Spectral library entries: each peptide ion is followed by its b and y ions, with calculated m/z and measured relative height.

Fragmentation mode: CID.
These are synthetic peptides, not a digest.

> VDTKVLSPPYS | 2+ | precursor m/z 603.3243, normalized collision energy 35
215.103 -> I=1 "b2"
269.113 -> I=1 "y2"
272.160 -> I=1 "b5²⁺"
316.150 -> I=1 "b3"
366.166 -> I=4 "y3"
372.219 -> I=1 "b7²⁺"
420.745 -> I=1 "b8²⁺"
444.245 -> I=2 "b4"
463.219 -> I=100 "y4"
469.271 -> I=5 "b9²⁺"
496.277 -> I=2 "y9²⁺"
543.314 -> I=3 "b5"
550.251 -> I=69 "y5"
553.790 -> I=1 "y10²⁺"
656.398 -> I=52 "b6"
663.335 -> I=2 "y6"
743.430 -> I=92 "b7"
762.403 -> I=4 "y7"
840.483 -> I=3 "b8"
890.498 -> I=2 "y8"
937.535 -> I=1 "b9"
991.546 -> I=5 "y9"
1100.599 -> I=1 "b10"
1106.573 -> I=1 "y10"

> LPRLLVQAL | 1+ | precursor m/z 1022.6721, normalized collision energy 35
331.198 -> I=1 "y3"
367.245 -> I=5 "b3"
430.266 -> I=1 "y4"
480.329 -> I=5 "b4"
543.350 -> I=1 "y5"
593.413 -> I=7 "b5"
656.434 -> I=1 "y6"
692.482 -> I=10 "b6"
812.535 -> I=56 "y7"
820.540 -> I=21 "b7"
891.577 -> I=35 "b8"
909.588 -> I=100 "y8"

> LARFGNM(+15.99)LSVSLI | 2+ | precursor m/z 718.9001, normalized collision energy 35
245.186 -> I=8 "y2"
330.185 -> I=1 "b6²⁺"
332.218 -> I=10 "y3"
341.230 -> I=8 "b3"
431.286 -> I=6 "y4"
460.245 -> I=3 "b8²⁺"
488.298 -> I=11 "b4"
503.761 -> I=6 "b9²⁺"
518.318 -> I=6 "y5"
545.319 -> I=5 "b5"
553.295 -> I=21 "b10²⁺"
596.811 -> I=74 "b11²⁺"
626.840 -> I=7 "y11²⁺"
631.403 -> I=13 "y6"
653.353 -> I=100 "b12²⁺"
659.362 -> I=6 "b6"
662.358 -> I=32 "y12²⁺"
778.438 -> I=2 "y7"
806.398 -> I=10 "b7"
892.481 -> I=2 "y8"
919.482 -> I=26 "b8"
949.502 -> I=2 "y9"
1006.514 -> I=20 "b9"
1096.571 -> I=6 "y10"
1105.582 -> I=62 "b10"
1192.614 -> I=21 "b11"
1252.672 -> I=2 "y11"
1305.698 -> I=4 "b12"

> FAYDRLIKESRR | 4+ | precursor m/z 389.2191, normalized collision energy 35
111.078 -> I=1 "y2³⁺"
140.089 -> I=1 "y3³⁺"
166.114 -> I=1 "y2²⁺"
175.119 -> I=1 "y1"
183.103 -> I=1 "y4³⁺"
209.630 -> I=12 "y3²⁺"
219.113 -> I=5 "b2"
263.496 -> I=1 "y6³⁺"
274.151 -> I=1 "y4²⁺"
301.191 -> I=1 "y7³⁺"
327.156 -> I=1 "b5²⁺"
331.220 -> I=1 "y2"
336.527 -> I=1 "b8³⁺"
338.198 -> I=1 "y5²⁺"
353.224 -> I=7 "y8³⁺"
382.176 -> I=1 "b3"
383.698 -> I=1 "b6²⁺"
391.567 -> I=1 "y9³⁺"
394.741 -> I=1 "y6²⁺"
408.552 -> I=1 "b10³⁺"
418.252 -> I=1 "y3"
440.240 -> I=6 "b7²⁺"
445.921 -> I=100 "y10³⁺"
451.283 -> I=1 "y7²⁺"
460.586 -> I=1 "b11³⁺"
469.600 -> I=65 "y11³⁺"
497.203 -> I=1 "b4"
504.287 -> I=1 "b8²⁺"
529.333 -> I=1 "y8²⁺"
547.295 -> I=1 "y4"
568.809 -> I=8 "b9²⁺"
586.847 -> I=1 "y9²⁺"
612.325 -> I=1 "b10²⁺"
653.304 -> I=1 "b5"
668.378 -> I=1 "y10²⁺"
675.390 -> I=1 "y5"
690.375 -> I=1 "b11²⁺"
766.388 -> I=1 "b6"
879.472 -> I=1 "b7"
901.558 -> I=1 "y7"
1007.567 -> I=1 "b8"

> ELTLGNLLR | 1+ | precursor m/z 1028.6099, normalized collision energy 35
401.287 -> I=6 "y3"
514.287 -> I=2 "b5"
515.330 -> I=2 "y4"
572.352 -> I=10 "y5"
628.330 -> I=5 "b6"
685.436 -> I=11 "y6"
741.414 -> I=11 "b7"
786.483 -> I=18 "y7"
854.498 -> I=10 "b8"
899.567 -> I=100 "y8"

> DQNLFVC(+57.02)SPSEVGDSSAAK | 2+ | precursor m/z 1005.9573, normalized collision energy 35
289.187 -> I=1 "y3"
358.136 -> I=8 "b3"
376.219 -> I=3 "y4"
432.209 -> I=1 "y9²⁺"
463.251 -> I=7 "y5"
471.220 -> I=17 "b4"
524.251 -> I=1 "y11²⁺"
578.278 -> I=2 "y6"
618.288 -> I=17 "b5"
635.299 -> I=32 "y7"
647.783 -> I=1 "y13²⁺"
697.317 -> I=1 "y14²⁺"
717.357 -> I=26 "b6"
734.368 -> I=20 "y8"
770.851 -> I=2 "y15²⁺"
827.393 -> I=3 "y16²⁺"
863.411 -> I=5 "y9"
877.387 -> I=19 "b7"
884.415 -> I=10 "y17²⁺"
948.444 -> I=10 "y18²⁺"
950.443 -> I=4 "y10"
964.419 -> I=17 "b8"
1047.495 -> I=57 "y11"
1061.472 -> I=1 "b9"
1134.527 -> I=68 "y12"
1148.504 -> I=2 "b10"
1277.547 -> I=21 "b11"
1294.558 -> I=100 "y13"
1376.615 -> I=17 "b12"
1393.626 -> I=66 "y14"
1433.637 -> I=1 "b13"
1540.695 -> I=36 "y15"
1548.663 -> I=3 "b14"
1635.696 -> I=1 "b15"
1653.779 -> I=3 "y16"
1722.728 -> I=1 "b16"
1767.822 -> I=1 "y17"
1793.765 -> I=2 "b17"
1864.802 -> I=2 "b18"

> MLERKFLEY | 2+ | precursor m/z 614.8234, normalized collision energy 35
182.081 -> I=5 "y1"
245.132 -> I=16 "b2"
265.641 -> I=1 "b4²⁺"
311.124 -> I=8 "y2"
350.189 -> I=1 "y5²⁺"
374.174 -> I=9 "b3"
403.223 -> I=9 "b6²⁺"
424.208 -> I=5 "y3"
428.240 -> I=15 "y6²⁺"
459.765 -> I=24 "b7²⁺"
492.761 -> I=17 "y7²⁺"
524.286 -> I=100 "b8²⁺"
530.276 -> I=13 "b4"
549.303 -> I=20 "y8²⁺"
571.276 -> I=16 "y4"
658.370 -> I=35 "b5"
699.371 -> I=6 "y5"
805.439 -> I=40 "b6"
855.472 -> I=31 "y6"
918.523 -> I=84 "b7"
984.515 -> I=21 "y7"
1047.566 -> I=7 "b8"
1097.599 -> I=6 "y8"